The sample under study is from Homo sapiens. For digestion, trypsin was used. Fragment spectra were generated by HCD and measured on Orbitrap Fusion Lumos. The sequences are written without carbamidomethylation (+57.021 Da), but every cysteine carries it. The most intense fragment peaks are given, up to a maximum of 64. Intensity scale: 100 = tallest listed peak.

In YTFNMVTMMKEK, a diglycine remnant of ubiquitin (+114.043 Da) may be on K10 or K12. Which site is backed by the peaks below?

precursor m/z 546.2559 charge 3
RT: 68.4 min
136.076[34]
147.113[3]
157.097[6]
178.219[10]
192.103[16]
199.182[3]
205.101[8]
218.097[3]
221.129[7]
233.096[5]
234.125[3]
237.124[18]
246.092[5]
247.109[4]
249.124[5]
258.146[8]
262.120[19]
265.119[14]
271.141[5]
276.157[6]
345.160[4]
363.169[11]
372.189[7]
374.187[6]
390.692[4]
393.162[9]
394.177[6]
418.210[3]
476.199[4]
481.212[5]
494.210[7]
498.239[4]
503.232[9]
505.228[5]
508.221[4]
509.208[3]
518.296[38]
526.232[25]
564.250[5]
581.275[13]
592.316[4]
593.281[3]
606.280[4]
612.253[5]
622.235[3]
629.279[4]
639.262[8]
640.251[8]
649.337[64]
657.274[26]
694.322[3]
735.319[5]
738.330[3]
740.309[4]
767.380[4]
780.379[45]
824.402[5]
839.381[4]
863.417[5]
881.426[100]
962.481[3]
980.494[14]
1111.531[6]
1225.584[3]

The modification sits at K10, so the peptide is YTFNMVTMMK(gg)EK. A fit to y(1) at 147.113 and y(2) at 276.157 is obtained with K10 and not with K12.

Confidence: very high
Peaks accounted for: {"136.076": "Imm-Y", "147.113": "y(1)", "205.101": "TM-CO internal", "218.097": "NM-CO internal", "221.129": "TF-CO internal", "233.096": "TM internal", "234.125": "FN-CO internal", "237.124": "a(2)", "246.092": "NM internal", "247.109": "b(2)-H2O", "249.124": "TF internal", "258.146": "y(2)-H2O", "262.120": "FN internal", "265.119": "b(2)", "276.157": "y(2)", "345.160": "NMV internal", "363.169": "TFN internal", "372.189": "K(gg)E internal", "374.187": "MK(gg) internal", "390.692": "y(5)^2+", "393.162": "FNM internal", "394.177": "b(3)-H2O", "494.210": "TFNM internal", "498.239": "a(4)", "503.232": "MK(gg)E internal", "505.228": "MMK(gg) internal", "508.221": "b(4)-H2O", "509.208": "b(4)-NH3", "518.296": "y(3)", "526.232": "b(4)", "606.280": "TMMK(gg) internal", "629.279": "a(5)", "639.262": "b(5)-H2O", "640.251": "b(5)-NH3", "649.337": "y(4)", "657.274": "b(5)", "738.330": "b(6)-H2O", "780.379": "y(5)", "839.381": "b(7)-H2O", "863.417": "y(6)-H2O", "881.426": "y(6)", "962.481": "y(7)-H2O", "980.494": "y(7)", "1111.531": "y(8)", "1225.584": "y(9)"}